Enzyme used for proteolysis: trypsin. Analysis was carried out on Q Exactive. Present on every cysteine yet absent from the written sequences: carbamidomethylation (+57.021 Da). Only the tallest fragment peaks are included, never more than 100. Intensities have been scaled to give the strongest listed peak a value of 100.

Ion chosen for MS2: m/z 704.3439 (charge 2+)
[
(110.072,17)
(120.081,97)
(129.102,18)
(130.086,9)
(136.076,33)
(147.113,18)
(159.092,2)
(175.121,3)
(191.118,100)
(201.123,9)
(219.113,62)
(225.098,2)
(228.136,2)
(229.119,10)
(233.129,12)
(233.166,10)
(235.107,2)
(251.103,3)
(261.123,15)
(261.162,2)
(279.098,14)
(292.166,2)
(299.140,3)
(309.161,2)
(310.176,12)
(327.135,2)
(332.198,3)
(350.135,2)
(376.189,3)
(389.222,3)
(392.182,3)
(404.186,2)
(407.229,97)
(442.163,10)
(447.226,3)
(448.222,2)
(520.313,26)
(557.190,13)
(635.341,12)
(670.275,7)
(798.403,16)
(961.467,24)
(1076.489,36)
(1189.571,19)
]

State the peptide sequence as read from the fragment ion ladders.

The precursor m/z of 704.3439 at charge 2+ translates to a neutral mass of 1406.673 Da.

Start at 19.018 (water plus a proton) and follow the y series from the C-terminus:
y1 147.113: +128.095 = K
y2 310.176: +163.063 = Y
y3 407.229: +97.053 = P
y4 520.313: +113.084 = L/I
y5 635.341: +115.028 = D
y6 798.403: +163.062 = Y
y7 961.467: +163.064 = Y
y8 1076.489: +115.022 = D
y9 1189.571: +113.082 = L/I
Step from the last y ion to MH+: 218.11 = a gap that could be A + F

We read the b series from the N-terminus, starting from a proton (1.007):
b2 219.113: +218.106 = a gap that could be A + F
b3 332.198: +113.085 = L/I
b4 447.226: +115.028 = D

Sequence with mass gaps: <gap 218.106>LDYYDLPYK. L = Leu or Ile.

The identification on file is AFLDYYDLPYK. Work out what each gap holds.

AF weighs 218.106, for the gap of 218.106.
The peptide's calculated mass is 1406.676 Da.

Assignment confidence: almost certain, 99%
Labelled peaks:
y1+ 147.113
y2+ 310.176
y3+ 407.229
y4+ 520.313
y5+ 635.341
y6+ 798.403
y7+ 961.467
y8+ 1076.489
y9+ 1189.571
b2+ 219.113
b3+ 332.198
b4+ 447.226
y1-H2O+ 129.102
y1-NH3+ 130.086
y2-H2O+ 292.166
y3-H2O+ 389.222
a2+ 191.118
int. LD-CO 201.123
int. LD 229.119
int. PY-CO 233.129
int. FL-CO 233.166
int. DY-CO 251.103
int. PY 261.123
int. FL 261.162
int. DY 279.098
int. YY-CO 299.140
int. YY 327.135
int. FLD 376.189
int. LDY 392.182
int. DYY 442.163
int. DYYD 557.190
immonium F 120.081
immonium Y 136.076